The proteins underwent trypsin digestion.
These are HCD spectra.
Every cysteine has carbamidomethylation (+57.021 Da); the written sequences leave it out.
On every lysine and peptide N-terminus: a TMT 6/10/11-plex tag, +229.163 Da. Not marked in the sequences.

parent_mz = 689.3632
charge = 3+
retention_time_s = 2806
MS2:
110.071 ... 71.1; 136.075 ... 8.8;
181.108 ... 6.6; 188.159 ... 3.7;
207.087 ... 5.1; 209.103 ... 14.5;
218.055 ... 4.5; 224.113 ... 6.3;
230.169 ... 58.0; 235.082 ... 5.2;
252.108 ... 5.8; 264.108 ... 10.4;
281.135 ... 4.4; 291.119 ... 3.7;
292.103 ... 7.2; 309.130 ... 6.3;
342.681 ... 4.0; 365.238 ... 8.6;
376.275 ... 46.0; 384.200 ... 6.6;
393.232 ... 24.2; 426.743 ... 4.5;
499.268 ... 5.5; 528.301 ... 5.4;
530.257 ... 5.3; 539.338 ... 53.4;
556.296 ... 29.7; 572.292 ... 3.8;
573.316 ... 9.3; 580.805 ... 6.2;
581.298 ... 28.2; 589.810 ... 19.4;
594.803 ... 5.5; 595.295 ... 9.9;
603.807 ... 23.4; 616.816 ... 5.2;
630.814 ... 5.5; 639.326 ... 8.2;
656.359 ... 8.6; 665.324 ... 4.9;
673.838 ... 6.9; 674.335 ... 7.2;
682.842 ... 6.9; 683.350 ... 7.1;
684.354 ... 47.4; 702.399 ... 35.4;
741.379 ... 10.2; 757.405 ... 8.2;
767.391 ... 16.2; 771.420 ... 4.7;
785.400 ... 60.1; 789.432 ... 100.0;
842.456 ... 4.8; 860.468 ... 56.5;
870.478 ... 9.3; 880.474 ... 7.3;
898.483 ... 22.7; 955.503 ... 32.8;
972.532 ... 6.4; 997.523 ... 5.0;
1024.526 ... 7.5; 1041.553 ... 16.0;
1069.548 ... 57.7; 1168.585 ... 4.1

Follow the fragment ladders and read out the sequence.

Precursor at m/z 689.3632 and 3+, hence neutral mass 2065.068 Da.

In the y series, reading runs from the C-terminus and begins at water plus a proton (19.018):
y1 376.275: +357.257 = K(+229.16)
y2 539.338: +163.063 = Y
y3 702.399: +163.061 = Y
y4 789.432: +87.033 = S
y5 860.468: +71.036 = A
y6 997.523: +137.055 = H
y8 1168.585: +171.062 = possibly G + N
From the end of the y ladder to the whole peptide (MH+): 897.49 = a stretch that the mass alone does not identify

In the b series, reading runs from the N-terminus and begins at a proton (1.007):
b1 393.232: +392.225 = Y with the terminal +229.16
b2 556.296: +163.064 = Y
b3 684.354: +128.058 = Q
b4 785.400: +101.046 = T
b5 898.483: +113.083 = L/I
b6 955.503: +57.020 = G
b7 1069.548: +114.045 = N

The peptide matched here is YYQTIGNHASYYK; its mass is calculated as 2065.067 Da. The masses do not tell L from I, so that choice is not read from the ladders.

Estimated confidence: 0.99
Labelled peaks:
y1: 376.275
y2: 539.338
y3: 702.399
y4: 789.432
y5: 860.468
y6: 997.523
y6(2+): 499.268
y8: 1168.585
b1: 393.232
b2: 556.296
b3: 684.354
b4: 785.400
b5: 898.483
b6: 955.503
b7: 1069.548
b8(2+): 603.807
b9(2+): 639.326
b10(2+): 682.842
y4-H2O: 771.420
y5-H2O: 842.456
b4-H2O: 767.391
b5-H2O: 880.474
b8-H2O(2+): 594.803
b8-NH3(2+): 595.295
b9-NH3(2+): 630.814
b10-H2O(2+): 673.838
a1: 365.238
a2: 528.301
a3: 656.359
a4: 757.405
a7: 1041.553
HA-CO internal: 181.108
HA internal: 209.103
NH-CO internal: 224.113
NH internal: 252.108
GNH internal: 309.130
immonium H: 110.071
immonium Y: 136.075
intact tag: 230.169
b10-H2O(2+) 13C: 674.335
b10(2+) 13C: 683.350